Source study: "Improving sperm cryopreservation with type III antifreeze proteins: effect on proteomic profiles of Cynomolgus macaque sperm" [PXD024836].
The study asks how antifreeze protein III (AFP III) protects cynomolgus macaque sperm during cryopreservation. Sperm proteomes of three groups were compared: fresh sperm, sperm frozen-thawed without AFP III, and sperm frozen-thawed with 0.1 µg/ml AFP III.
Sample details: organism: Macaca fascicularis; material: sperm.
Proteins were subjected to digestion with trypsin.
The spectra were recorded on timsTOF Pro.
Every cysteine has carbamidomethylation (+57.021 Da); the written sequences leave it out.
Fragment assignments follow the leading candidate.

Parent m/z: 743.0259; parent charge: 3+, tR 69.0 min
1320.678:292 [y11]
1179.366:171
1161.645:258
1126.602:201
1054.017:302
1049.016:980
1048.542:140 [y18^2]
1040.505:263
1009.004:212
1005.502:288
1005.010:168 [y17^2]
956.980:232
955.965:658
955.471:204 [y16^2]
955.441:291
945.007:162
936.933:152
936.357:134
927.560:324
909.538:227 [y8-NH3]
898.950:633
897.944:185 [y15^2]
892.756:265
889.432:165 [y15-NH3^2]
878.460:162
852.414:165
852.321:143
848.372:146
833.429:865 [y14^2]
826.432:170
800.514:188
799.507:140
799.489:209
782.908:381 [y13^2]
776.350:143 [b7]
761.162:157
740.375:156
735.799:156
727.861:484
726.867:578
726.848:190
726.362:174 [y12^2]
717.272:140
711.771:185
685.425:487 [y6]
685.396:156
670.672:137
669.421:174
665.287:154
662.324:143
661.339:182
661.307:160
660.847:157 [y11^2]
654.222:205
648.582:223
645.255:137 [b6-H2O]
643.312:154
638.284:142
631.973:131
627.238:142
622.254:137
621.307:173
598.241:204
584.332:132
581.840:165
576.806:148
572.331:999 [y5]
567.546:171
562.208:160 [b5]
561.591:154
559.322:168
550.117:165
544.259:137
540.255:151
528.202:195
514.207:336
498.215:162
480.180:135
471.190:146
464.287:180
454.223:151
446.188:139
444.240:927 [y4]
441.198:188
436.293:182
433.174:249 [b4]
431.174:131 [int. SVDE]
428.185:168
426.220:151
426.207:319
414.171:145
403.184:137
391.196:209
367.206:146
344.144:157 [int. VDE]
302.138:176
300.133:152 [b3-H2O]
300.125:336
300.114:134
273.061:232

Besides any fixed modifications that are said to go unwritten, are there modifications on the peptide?
The answer is no.

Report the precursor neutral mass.
2226.056 Da, from (m/z − 1.00728) × 3.

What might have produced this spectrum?
MSVDETLMCSFQILKPAEK (0.99)